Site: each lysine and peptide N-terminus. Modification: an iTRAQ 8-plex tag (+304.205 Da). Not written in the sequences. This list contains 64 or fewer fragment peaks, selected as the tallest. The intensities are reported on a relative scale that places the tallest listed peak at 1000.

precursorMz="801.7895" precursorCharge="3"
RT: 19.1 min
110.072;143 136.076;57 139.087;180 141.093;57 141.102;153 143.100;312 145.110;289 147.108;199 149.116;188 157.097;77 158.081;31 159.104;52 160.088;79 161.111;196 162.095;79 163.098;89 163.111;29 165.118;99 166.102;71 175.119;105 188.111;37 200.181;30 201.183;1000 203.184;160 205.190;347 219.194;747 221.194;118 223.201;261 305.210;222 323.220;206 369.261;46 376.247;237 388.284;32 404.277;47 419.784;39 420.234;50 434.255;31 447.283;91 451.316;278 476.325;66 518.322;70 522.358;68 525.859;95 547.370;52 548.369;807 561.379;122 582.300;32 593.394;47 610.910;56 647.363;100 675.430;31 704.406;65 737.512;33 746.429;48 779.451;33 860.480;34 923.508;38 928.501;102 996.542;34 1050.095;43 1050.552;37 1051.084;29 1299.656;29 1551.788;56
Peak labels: y1 +K at 451.316; y2 +P at 548.369; b1 +A at 376.247; b2 +A at 447.283; b3 +A at 518.322; b4 +E at 647.363; b5 +V at 746.429; b6 +N at 860.480; b8++ +KD at 704.406; b12++ at 928.501; Y immonium at 136.076; intact tag at 305.210
Peptide candidates: {"AAAEVNKDYGLDPK": "99%"}
Modified residues: only the fixed ones
Molecular formula: C86[13C]21H175N26[15N]3O32
Calculated monoisotopic mass: 2402.3574 Da
Share of listed intensity explained: 25%
Backbone bonds with an ion: 9 of 13
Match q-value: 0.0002
Protein: Fumarate hydratase, mitochondrial (FH, A0A3Q1FPX0)
Protein positions: 58-71
Neutral mass: 2402.347 Da

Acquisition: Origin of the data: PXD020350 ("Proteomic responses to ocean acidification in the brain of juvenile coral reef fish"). The biological source of the sample is Acanthochromis polyacanthus. The sample: material: whole brain; time: juvenile, 5 weeks old; extract: protein, tryptic peptides, SCX fractionated; mixed channels: control and elevated CO2 (short-term, long-term, inter-generational) for sensitive and tolerant parental phenotypes. Proteins were digested with trypsin. Instrument for these spectra: Q Exactive HF.